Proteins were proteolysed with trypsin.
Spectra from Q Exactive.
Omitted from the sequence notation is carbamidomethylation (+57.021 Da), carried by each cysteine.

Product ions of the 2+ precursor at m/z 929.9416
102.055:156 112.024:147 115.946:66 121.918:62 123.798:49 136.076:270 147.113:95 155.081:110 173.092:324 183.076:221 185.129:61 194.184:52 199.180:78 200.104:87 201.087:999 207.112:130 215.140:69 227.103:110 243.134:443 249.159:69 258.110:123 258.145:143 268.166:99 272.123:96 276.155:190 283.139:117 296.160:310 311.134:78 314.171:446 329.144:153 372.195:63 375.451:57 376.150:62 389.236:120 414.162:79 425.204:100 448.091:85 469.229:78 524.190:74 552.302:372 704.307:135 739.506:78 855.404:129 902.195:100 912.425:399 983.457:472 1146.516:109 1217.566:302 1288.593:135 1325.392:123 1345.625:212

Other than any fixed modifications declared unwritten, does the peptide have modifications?
Negative.

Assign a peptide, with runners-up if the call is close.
{"EALEAGAAYAGSSEYIEK": "99%"}

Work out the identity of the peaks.
102.06 = a1, 136.08 = imm Y, 147.11 = y1, 173.09 = a2, 183.08 = b2-18, 185.13 = int. AL, 200.10 = int. AGA, 201.09 = b2, 215.14 = int. LE-28, 243.13 = int. LE, 258.11 = int. EAG, 258.15 = y2-18, 276.16 = y2, 296.16 = b3-18, 314.17 = b3, 329.14 = int. EAGA, 389.24 = y3, 425.20 = b4-18, 552.30 = y4, 855.40 = y7, 912.43 = y8, 983.46 = y9, 1146.52 = y10, 1217.57 = y11, 1288.59 = y12, 1345.63 = y13

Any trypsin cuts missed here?
Missed cleavages: none.

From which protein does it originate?
Large ribosomal subunit protein uL1 (rplA, S6A2T1, Treponema pedis), residues 82 to 99.